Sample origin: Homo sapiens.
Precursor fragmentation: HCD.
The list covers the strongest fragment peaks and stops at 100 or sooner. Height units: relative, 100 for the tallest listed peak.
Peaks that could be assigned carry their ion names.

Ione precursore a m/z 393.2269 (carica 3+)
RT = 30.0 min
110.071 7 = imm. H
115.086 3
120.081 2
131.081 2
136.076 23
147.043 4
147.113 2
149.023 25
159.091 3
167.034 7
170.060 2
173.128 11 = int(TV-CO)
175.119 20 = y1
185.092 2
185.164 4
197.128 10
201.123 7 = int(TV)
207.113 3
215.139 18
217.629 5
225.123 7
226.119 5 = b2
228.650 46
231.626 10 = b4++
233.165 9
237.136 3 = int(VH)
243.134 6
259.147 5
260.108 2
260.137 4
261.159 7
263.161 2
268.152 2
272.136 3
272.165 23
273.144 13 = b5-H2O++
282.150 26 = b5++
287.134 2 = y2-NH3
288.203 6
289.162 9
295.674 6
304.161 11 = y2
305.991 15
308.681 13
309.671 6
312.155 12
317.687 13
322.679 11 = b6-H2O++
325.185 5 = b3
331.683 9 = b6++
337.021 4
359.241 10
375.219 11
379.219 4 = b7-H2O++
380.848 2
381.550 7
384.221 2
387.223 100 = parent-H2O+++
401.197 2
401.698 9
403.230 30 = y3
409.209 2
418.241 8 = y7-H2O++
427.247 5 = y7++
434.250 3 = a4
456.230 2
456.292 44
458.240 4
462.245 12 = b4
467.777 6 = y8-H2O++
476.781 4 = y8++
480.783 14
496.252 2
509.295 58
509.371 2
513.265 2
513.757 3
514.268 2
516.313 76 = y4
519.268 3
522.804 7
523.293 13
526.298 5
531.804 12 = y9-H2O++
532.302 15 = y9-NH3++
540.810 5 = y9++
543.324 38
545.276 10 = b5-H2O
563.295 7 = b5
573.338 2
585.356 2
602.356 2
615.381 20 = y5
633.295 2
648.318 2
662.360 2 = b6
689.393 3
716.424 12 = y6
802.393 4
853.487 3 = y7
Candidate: PQVHTVLVER [almost certain]
Modifications: none; Chemical formula: C52H88N16O15; Intensity explained: 45%; From protein: Cytoplasmic dynein 1 heavy chain 1 (DYNC1H1, Q14204); Residues: 72-81; Species: Homo sapiens; Order not shown by the fragments: none